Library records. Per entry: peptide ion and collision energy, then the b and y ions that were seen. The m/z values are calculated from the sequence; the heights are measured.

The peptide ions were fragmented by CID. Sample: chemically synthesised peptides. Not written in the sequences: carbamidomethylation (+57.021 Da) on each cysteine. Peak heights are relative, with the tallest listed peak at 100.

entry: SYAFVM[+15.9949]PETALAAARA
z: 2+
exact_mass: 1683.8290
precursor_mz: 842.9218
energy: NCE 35
      m/e  Relative       Ion
=============================
   246.16         1        y2
   251.10         1        b2
   317.19         3        y3
   322.14         5        b3
   388.23         7        y4
   437.24         1    y9(2+)
   459.27         6        y5
   469.21         5        b4
   559.29         4   y11(2+)
   568.28         9        b5
   572.35         6        y6
   608.82         4   y12(2+)
   643.39         3        y7
   682.36        13   y13(2+)
   715.31        19        b6
   717.87         9   y14(2+)
   744.44         9        y8
   798.40        14   b15(2+)
   799.41         2   y15(2+)
   812.36         2        b7
   873.48         3        y9
   941.41         2        b8
   970.53       100       y10
  1042.45         1        b9
  1113.49         3       b10
  1117.57        48       y11
  1216.64        16       y12
  1226.58         4       b11
  1297.61         4       b12
  1363.70         3       y13
  1368.65         3       b13
  1434.74         1       y14
  1439.69         3       b14
END

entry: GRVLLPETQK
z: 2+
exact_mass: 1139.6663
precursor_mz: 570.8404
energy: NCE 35
      m/e  Relative       Ion
=============================
   214.13         4        b2
   270.19         1    b5(2+)
   275.17         4        y2
   301.66         1    y5(2+)
   313.20         2        b3
   318.71         1    b6(2+)
   358.20         2    y6(2+)
   376.22        29        y3
   383.23         1    b7(2+)
   426.28        10        b4
   433.76         6    b8(2+)
   464.28         1    y8(2+)
   497.79         1    b9(2+)
   505.26         2        y4
   539.37       100        b5
   542.33         1    y9(2+)
   602.31        55        y5
   636.42         4        b6
   715.40         8        y6
   765.46        58        b7
   828.48         4        y7
   866.51        23        b8
   927.55         9        y8
   994.57        32        b9
END

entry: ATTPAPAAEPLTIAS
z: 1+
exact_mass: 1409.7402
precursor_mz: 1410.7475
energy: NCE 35
      m/e  Relative       Ion
=============================
   504.30         3        y5
   539.28         1        b6
   601.36        26        y6
   610.32         1        b7
   681.36         4        b8
   730.40        10        y7
   801.44         6        y8
   810.40        19        b9
   872.47         1        y9
   907.45         3       b10
   969.53        58       y10
  1020.54        15       b11
  1040.56         3       y11
  1121.58        33       b12
  1137.61        98       y12
  1234.67       100       b13
  1238.66        35       y13
  1305.70        68       b14
  1339.71         4       y14
END

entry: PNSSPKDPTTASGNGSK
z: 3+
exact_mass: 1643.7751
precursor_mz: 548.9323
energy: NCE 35
      m/e  Relative       Ion
=============================
   203.11         1    y4(2+)
   212.10        21        b2
   234.14         2        y2
   275.14         1    y6(2+)
   291.17         4        y3
   299.14         9        b3
   306.16         1    b6(2+)
   310.65         3    y7(2+)
   361.18        10    y8(2+)
   363.67        10    b7(2+)
   386.17        17        b4
   405.21         5        y4
   411.70         1    y9(2+)
   412.20         6    b8(2+)
   460.23        48   y10(2+)
   462.23        56        y5
   462.72        56    b9(2+)
   483.22         8        b5
   513.25        25   b10(2+)
   517.74        11   y11(2+)
   548.77         2   b11(2+)
   549.26         2        y6
   581.79         5   y12(2+)
   592.28        15   b12(2+)
   611.31         8        b6
   620.30        57        y7
   630.31        51   y13(2+)
   673.83        32   y14(2+)
   706.33         4   b15(2+)
   717.35       100   y15(2+)
   721.35        56        y8
   726.34        23        b7
   749.84         7   b16(2+)
   774.37        46   y16(2+)
   822.40         5        y9
   823.39         3        b8
   919.45        12       y10
   924.44        10        b9
  1025.49         2       b10
  1034.47         4       y11
  1096.53         1       b11
  1162.57         1       y12
  1183.56         1       b12
  1259.62         1       y13
END

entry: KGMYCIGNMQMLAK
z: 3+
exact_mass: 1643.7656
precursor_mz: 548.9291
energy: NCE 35
      m/e  Relative       Ion
=============================
   159.09         1    b3(2+)
   166.12         1    y3(2+)
   186.12         2        b2
   218.15        34        y2
   231.64         2    y4(2+)
   295.67         4    y5(2+)
   317.16         5        b3
   320.63        34    b5(2+)
   331.23        33        y3
   361.19        21    y6(2+)
   377.17        35    b6(2+)
   405.69        53    b7(2+)
   418.21        44    y7(2+)
   446.72        28    y8(2+)
   462.27        79        y4
   462.71        79    b8(2+)
   480.23        24        b4
   503.26        23    y9(2+)
   528.23       100    b9(2+)
   583.28        28   y10(2+)
   590.33        82        y5
   592.26        27   b10(2+)
   640.26        86        b5
   657.78        31   b11(2+)
   664.81         6   y11(2+)
   714.32        82   b12(2+)
   721.37        53        y6
   730.33         6   y12(2+)
   749.84        39   b13(2+)
   753.34        50        b6
   758.84         7   y13(2+)
   810.36        24        b7
   835.42        51        y7
   892.44        62        y8
   924.41        25        b8
  1005.52         4        y9
  1055.45         4        b9
  1165.55         1       y10
END

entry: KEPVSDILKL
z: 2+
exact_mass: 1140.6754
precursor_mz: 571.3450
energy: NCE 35
      m/e  Relative       Ion
=============================
   258.14         5        b2
   260.20        10        y2
   301.20         1    y5(2+)
   328.67         1    b6(2+)
   355.20         1        b3
   373.28         4        y3
   385.21         1    b7(2+)
   394.25         1    y7(2+)
   441.75         3    b8(2+)
   442.78        11    y8(2+)
   454.27         4        b4
   486.36        12        y4
   505.80        14    b9(2+)
   507.30         1    y9(2+)
   541.30         1        b5
   601.39         2        y5
   656.33        13        b6
   688.42         8        y6
   769.41        10        b7
   787.49         2        y7
   882.49        57        b8
   884.55       100        y8
  1010.59         6        b9
  1013.59        25        y9
END

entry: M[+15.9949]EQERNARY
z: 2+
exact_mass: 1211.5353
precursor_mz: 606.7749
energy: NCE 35
      m/e  Relative       Ion
=============================
   262.13         3    y4(2+)
   277.09         8        b2
   338.18        20        y2
   340.19        14    y5(2+)
   409.22        43        y3
   438.19        12    b7(2+)
   468.74       100    y7(2+)
   516.24        67    b8(2+)
   523.26        15        y4
   533.26        15    y8(2+)
   534.19        19        b4
   679.36        26        y5
   690.29         7        b5
END